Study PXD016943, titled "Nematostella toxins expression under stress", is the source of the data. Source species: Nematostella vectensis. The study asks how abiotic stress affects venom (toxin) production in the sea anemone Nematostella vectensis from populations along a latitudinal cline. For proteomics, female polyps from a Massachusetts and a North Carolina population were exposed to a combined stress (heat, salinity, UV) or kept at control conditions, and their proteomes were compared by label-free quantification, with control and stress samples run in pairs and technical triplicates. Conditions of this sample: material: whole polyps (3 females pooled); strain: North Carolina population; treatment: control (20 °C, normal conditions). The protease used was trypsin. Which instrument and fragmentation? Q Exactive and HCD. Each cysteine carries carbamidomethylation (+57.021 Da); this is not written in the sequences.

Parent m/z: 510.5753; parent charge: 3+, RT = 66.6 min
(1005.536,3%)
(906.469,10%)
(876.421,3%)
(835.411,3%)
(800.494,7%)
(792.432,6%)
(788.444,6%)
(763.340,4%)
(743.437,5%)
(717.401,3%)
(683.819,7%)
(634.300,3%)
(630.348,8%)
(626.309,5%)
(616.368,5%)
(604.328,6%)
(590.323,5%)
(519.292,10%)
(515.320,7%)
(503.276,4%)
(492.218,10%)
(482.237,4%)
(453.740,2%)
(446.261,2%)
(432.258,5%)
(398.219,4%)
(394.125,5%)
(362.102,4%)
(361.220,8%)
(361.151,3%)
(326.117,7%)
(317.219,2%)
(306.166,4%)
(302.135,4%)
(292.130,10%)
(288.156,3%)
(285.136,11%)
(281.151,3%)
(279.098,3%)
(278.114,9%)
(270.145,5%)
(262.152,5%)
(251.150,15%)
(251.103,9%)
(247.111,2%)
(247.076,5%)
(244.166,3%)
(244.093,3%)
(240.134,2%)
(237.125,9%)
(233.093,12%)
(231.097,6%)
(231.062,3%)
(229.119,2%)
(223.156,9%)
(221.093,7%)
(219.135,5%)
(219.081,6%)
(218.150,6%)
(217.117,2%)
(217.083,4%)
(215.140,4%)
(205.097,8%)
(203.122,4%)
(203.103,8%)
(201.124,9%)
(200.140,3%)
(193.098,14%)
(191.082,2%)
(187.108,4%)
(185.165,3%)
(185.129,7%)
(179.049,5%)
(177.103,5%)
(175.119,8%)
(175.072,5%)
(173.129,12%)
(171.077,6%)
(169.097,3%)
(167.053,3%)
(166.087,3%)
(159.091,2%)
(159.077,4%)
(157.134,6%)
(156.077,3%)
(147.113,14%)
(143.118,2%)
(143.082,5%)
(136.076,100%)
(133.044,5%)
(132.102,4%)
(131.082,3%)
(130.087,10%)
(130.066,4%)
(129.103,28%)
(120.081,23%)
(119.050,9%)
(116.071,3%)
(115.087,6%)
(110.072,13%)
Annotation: 147.113 y1 +K, 218.150 y2 +A, 317.219 y3 +V, 446.261 y4 +E, 792.432 y7 +SMK, 906.469 y8 +N, 453.740 y8 2+, 1005.536 y9 +V, 503.276 y9 2+, 626.309 y11 2+ +DM, 683.819 y12 2+ +D, 279.098 b2 +YD, 394.125 b3 +D, 129.103 y1-H2O, 130.087 y1-NH3, 200.140 y2-H2O, 201.124 y2-NH3, 251.103 a2, 362.102 internal-DDM, 136.076 imm. Y
Proposed sequence: YDDMVNSMKEVAK
Confidence: 0.99
Modified residues: none
Elemental formula: C64H104N16O23S2
Calculated mass: 1528.6902 Da
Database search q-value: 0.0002
Protein: 14-3-3 domain-containing protein (NEMVEDRAFT_v1g104509, A7S4S2)
Species: Nematostella vectensis
Neutral mass: 1528.704 Da